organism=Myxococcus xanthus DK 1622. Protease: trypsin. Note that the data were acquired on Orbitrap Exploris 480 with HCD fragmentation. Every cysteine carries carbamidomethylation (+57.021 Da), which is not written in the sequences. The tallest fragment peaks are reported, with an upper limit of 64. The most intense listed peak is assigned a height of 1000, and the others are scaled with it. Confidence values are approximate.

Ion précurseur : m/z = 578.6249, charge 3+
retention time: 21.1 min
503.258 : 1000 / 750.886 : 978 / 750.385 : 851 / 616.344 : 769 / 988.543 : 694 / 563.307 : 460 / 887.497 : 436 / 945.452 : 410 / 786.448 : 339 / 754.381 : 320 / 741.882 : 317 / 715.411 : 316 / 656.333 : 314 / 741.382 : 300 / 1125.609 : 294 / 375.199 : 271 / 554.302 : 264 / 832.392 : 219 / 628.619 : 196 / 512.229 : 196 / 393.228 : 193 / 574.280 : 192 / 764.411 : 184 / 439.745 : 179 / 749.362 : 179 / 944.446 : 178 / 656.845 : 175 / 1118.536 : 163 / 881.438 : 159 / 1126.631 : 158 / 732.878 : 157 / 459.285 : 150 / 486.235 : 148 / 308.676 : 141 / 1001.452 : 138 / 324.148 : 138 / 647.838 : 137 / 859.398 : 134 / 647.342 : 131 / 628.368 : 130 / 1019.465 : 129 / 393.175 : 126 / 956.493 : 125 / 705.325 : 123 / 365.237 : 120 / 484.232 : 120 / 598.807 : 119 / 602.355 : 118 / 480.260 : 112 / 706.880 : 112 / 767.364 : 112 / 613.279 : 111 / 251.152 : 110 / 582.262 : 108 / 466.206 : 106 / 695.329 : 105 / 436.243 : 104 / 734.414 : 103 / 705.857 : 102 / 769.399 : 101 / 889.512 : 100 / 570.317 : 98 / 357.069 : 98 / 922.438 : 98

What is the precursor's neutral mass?
Multiplying (m/z − 1.00728) by 3 gives a neutral mass of 1732.853 Da.

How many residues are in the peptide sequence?
Length: 15 residues.

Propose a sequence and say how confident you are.
AYSTWHTTAVLQEAR
Confidence: 0.99

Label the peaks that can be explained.
308.676 [y5 2+], 324.148 [internal WH], 375.199 [y3], 486.235 [y4-NH3], 503.258 [y4], 512.229 [internal STWH], 554.302 [y10-H2O 2+], 563.307 [y10 2+], 616.344 [y5], 647.342 [y11-H2O 2+], 647.838 [y11-NH3 2+], 706.880 [y12 2+], 715.411 [y6], 741.382 [y13-H2O 2+], 741.882 [y13-NH3 2+], 750.385 [y13 2+], 750.886 [y13 2+ isotope], 786.448 [y7], 887.497 [y8], 988.543 [y9], 1001.452 [b9-H2O], 1019.465 [b9], 1118.536 [b10], 1125.609 [y10]

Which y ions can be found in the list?
y3, y4, y5, y6, y7, y8, y9, y10, y12 and y13.

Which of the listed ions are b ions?
b9 and b10.

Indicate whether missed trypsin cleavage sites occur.
Count: 0.